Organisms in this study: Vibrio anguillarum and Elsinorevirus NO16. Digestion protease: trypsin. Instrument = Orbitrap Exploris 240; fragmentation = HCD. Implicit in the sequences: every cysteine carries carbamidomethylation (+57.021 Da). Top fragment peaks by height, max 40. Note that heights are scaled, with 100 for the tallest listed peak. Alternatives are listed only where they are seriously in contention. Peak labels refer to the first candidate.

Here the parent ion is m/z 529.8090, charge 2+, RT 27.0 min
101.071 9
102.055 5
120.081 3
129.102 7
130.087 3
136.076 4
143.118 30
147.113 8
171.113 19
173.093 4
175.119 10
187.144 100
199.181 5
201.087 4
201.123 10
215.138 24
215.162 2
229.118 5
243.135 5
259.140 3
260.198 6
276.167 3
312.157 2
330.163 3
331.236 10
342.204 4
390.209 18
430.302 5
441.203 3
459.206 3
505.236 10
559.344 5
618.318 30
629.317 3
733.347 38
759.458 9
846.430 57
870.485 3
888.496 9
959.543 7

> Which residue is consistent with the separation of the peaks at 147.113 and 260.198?
A residue mass of 113.084, that of leucine or isoleucine (L/I), matches the observed gap of 113.085.

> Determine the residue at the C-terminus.
K (lysine).

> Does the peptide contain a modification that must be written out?
Nope.

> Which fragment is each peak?
147.11 = y1, 260.20 = y2, 331.24 = y3, 430.30 = y4, 559.34 = y5, 759.46 = y7, 888.50 = y8, 959.54 = y9, 171.11 = b2, 629.32 = b6, 129.10 = y1-H2O, 130.09 = y1-NH3, 870.49 = y8-H2O, 143.12 = a2, 312.16 = ESL-H2O internal, 330.16 = ESL internal, 342.20 = LEV internal, 459.21 = ESLE internal, 102.06 = immonium E

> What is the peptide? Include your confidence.
VAESLEVALK
Posterior probability: 99%
Further peaks fit a co-eluting peptide: TLLDIDNTR/2 at m/z 530.78, with 175.12 = y1, 215.14 = b2, 276.17 = y2, 390.21 = y3, 505.24 = y4, 618.32 = y5, 733.35 = y6, 846.43 = y7